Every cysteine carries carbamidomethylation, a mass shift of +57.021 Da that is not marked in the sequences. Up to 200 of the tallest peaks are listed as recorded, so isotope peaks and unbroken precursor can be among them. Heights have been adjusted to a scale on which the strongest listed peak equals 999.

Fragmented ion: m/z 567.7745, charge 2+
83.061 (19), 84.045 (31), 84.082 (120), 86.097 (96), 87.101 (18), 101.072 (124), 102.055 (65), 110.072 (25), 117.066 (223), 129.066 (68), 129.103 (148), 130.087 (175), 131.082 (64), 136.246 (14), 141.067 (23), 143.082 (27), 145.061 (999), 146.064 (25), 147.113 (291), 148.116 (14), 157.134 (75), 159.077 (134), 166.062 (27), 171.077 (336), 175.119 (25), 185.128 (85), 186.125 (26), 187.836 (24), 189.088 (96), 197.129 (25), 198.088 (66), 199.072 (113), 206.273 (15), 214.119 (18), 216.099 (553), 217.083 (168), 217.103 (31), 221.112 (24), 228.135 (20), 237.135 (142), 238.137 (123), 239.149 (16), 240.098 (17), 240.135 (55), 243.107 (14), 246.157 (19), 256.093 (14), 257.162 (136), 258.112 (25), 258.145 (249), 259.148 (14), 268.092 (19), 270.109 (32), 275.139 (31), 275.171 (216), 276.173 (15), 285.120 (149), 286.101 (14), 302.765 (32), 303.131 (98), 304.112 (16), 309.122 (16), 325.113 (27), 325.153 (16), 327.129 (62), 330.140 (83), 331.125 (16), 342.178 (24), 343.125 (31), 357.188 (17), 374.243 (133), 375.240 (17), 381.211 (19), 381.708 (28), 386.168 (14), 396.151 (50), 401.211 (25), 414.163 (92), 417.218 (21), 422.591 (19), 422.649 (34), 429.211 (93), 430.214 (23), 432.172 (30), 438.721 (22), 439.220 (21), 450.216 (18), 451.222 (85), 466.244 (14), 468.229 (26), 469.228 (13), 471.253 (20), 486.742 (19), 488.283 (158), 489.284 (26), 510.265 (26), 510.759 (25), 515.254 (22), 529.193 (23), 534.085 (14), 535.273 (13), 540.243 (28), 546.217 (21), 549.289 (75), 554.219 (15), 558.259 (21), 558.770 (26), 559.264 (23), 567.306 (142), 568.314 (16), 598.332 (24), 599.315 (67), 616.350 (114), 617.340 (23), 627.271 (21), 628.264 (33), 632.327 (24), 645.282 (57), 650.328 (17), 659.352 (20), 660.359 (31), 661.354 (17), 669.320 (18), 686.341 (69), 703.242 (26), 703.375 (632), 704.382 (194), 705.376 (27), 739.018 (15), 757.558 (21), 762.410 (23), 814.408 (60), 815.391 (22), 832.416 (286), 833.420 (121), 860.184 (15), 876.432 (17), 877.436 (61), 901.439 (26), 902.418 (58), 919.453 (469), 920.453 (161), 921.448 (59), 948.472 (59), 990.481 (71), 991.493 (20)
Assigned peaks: y1 +K 147.113, y2 +Q 275.171, y3 +V 374.243, y4 +N 488.283, y5 +Q 616.350, y6 +S 703.375, y7 +E 832.416, y8 +S 919.453, y9 +A 990.481, b2 +SG 145.061, b3 +A 216.099, b4 +S 303.131, b5 +E 432.172, y1-H2O 129.103, y1-NH3 130.087, y2-H2O 257.162, y2-NH3 258.145, y4-NH3 471.253, y5-NH3 599.315, y6-NH3 686.341, y7-H2O 814.408, y7-NH3 815.391, y8-H2O 901.439, y8-NH3 902.418, y8-H2O++ 451.222, y9-H2O++ 486.742, y10-H2O++ 515.254, b3-H2O 198.088, b4-H2O 285.120, b5-H2O 414.163, a2 117.066, prec-H2O++ 558.770, prec-NH3++ 559.264, internal-GA 129.066, internal-AS-CO 131.082, internal-AS-H2O 141.067, internal-AS 159.077, internal-NV-CO 186.125, internal-SE-CO 189.088, internal-SE-H2O 199.072, internal-NV 214.119, internal-SE 217.083, internal-VQ 228.135, internal-SES 304.112, internal-SQN 330.140, internal-QNV 342.178, internal-SQNV 429.211, imm(E-H2O) 84.045, imm(K-NH3) 84.082, imm(Q) 101.072, imm(E) 102.055, b2 M+1 146.064, y1 M+1 148.116, b3 M+1 217.103, y2-NH3 M+1 259.148, y2 M+1 276.173, internal-SQNV M+1 430.214, y4 M+1 489.284, y6 M+1 704.382, y7 M+1 833.420, y8 M+1 920.453, y8 M+2 921.448, y9 M+1 991.493
Shortlist:
  SGASESQNVQK (99%)
Modified residues: none
Elemental formula: C44H75N15O20
Calculated monoisotopic mass: 1133.5313 Da
Explained intensity: 73%
Bonds covered: 9 of 10
Protein: Titin (sls, Q9I7U4)
Location: 7307-7317
Protein's organism: Drosophila melanogaster
Observed mass: 1133.534 Da
Order taken from the database: S1-G2

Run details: The sample was sourced from Drosophila melanogaster. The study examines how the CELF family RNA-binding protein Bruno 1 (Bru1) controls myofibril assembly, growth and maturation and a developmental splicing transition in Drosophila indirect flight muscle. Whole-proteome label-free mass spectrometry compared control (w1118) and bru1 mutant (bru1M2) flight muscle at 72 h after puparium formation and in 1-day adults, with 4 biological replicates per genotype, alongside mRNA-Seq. Conditions of this sample: material: flight muscle. The proteins underwent trypsin digestion. Instrument = Q Exactive HF; fragmentation = HCD.